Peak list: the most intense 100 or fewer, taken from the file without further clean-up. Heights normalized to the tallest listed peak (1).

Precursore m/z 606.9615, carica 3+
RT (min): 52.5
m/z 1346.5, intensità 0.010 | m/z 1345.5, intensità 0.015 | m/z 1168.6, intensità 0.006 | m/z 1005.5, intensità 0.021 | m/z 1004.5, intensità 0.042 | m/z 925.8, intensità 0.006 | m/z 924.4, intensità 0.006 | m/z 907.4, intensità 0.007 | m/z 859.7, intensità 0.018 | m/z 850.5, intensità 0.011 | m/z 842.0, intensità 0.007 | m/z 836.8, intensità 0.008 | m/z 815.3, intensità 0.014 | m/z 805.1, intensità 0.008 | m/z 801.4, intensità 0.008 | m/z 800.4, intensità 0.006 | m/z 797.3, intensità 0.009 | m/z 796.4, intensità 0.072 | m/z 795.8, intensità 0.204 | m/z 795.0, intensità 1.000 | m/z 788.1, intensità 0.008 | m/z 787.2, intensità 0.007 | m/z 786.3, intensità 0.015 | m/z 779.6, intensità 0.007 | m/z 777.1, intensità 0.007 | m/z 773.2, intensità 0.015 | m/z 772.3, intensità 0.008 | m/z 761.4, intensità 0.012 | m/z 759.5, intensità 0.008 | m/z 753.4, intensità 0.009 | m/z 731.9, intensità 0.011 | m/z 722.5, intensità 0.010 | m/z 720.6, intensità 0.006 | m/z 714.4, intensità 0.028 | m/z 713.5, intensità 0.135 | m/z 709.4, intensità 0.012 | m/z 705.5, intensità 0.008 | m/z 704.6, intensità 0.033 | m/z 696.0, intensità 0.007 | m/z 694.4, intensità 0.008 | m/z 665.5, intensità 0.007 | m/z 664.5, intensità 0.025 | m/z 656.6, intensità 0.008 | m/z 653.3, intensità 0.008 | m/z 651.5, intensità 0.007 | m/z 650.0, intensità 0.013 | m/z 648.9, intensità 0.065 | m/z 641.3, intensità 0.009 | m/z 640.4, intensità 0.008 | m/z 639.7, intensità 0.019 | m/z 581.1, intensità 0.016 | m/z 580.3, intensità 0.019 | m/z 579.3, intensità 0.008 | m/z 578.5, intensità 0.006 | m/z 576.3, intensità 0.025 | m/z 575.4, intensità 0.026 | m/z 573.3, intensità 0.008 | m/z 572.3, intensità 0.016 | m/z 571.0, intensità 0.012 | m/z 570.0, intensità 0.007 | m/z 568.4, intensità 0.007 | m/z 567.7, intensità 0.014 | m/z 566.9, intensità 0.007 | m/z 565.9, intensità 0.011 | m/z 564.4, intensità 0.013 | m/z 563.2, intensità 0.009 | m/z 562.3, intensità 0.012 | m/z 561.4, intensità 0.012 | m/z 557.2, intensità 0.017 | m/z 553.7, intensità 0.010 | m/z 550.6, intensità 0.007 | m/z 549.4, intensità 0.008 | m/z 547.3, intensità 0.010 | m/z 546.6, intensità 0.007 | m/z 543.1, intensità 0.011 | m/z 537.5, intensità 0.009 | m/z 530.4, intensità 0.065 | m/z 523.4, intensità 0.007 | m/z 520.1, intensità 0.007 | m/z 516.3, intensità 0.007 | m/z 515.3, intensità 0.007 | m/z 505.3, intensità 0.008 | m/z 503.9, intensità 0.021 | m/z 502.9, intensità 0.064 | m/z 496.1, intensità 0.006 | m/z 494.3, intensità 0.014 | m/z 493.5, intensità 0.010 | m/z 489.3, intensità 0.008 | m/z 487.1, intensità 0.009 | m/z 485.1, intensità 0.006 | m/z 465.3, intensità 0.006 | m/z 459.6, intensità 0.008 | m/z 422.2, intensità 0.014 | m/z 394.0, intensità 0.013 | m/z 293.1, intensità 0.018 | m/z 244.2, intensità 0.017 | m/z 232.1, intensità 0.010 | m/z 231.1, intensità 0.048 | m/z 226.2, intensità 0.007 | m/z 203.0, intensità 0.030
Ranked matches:
#1 TEYEEYPGWGLHIPK 99%
Modifications: none; Chemical formula: C86H119N19O25; Bond coverage: 5 of 14; Source protein: phosphoenolpyruvate carboxykinase (ATP) (TCDM_05454, V5BN69); Location: 449-463; Order not shown by the fragments: T1-E2, E5-Y6, P7-W9, G10-K15
Interpreted peaks: 795.0 y13^2+, 713.5 y12^2+, 530.4 y13^3+, 648.9 y11^2+, 502.9 y9^2+, 231.1 b2, 1004.5 y9, 704.6 y12-18^2+, 203.0 a2, 575.4 y10-18^2+, 664.5 y6, 1005.5 y9 M+1, 665.5 y6 M+1

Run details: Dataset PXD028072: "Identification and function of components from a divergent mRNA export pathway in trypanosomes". Material from Trypanosoma cruzi Dm28c was analysed. The sample: strain: Dm28c; genotype: wild type. Proteins were cut into peptides with trypsin. Instrument of acquisition: LTQ Orbitrap XL ETD. Low-resolution MS/MS; allow 0.5 m/z on fragment masses.